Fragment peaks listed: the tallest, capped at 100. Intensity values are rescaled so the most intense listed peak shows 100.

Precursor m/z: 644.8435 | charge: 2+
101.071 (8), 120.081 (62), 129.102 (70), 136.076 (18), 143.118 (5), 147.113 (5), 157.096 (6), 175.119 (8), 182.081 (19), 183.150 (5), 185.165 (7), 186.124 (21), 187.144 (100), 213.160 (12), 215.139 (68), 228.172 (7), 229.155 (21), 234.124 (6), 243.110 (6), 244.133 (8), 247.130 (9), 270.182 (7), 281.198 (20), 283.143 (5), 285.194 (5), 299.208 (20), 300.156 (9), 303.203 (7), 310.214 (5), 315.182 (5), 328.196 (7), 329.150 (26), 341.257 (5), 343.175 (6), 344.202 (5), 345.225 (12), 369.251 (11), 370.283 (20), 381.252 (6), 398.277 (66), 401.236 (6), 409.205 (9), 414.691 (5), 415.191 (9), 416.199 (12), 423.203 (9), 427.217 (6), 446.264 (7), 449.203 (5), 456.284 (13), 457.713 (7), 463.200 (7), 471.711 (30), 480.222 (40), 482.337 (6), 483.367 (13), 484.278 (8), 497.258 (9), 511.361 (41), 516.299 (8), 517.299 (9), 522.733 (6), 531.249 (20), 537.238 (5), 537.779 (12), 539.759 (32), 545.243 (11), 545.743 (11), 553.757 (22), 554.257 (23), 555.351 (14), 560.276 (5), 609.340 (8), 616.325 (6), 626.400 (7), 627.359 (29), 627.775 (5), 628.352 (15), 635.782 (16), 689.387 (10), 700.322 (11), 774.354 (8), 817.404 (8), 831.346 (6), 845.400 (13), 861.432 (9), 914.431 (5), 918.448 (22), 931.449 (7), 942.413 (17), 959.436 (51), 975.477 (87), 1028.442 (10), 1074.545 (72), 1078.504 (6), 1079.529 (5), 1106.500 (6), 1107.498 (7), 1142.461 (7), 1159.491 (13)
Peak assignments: [(129.102, "y1-H2O"), (147.113, "y1"), (187.144, "a2"), (215.139, "b2"), (270.182, "int(IVG)"), (300.156, "int(AVE)"), (446.264, "y4"), (517.299, "y5"), (537.779, "y12++"), (689.387, "y7"), (861.432, "y9"), (918.448, "y10"), (975.477, "y11"), (1074.545, "y12")]
Plausible peptides:
1) TIVGGGDTAAAVEK (confidence 0.99)
Molecular formula: C54H93N15O21
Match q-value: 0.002
Precursor neutral mass: 1287.672 Da
Termini: one end was not made by the enzyme

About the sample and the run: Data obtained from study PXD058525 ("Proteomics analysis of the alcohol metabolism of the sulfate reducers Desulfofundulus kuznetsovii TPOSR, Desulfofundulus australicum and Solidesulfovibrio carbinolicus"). Sample details: organism: Desulfofundulus kuznetsovii; strain: TPOSR; material: cells; genotype: wild type; treatment: electron donor: lactate (control); dose: 20 mM; time: mid-exponential phase; setting: 55 °C. Proteins were subjected to digestion with trypsin. Precursors were fragmented using HCD; instrument: Orbitrap Exploris 480.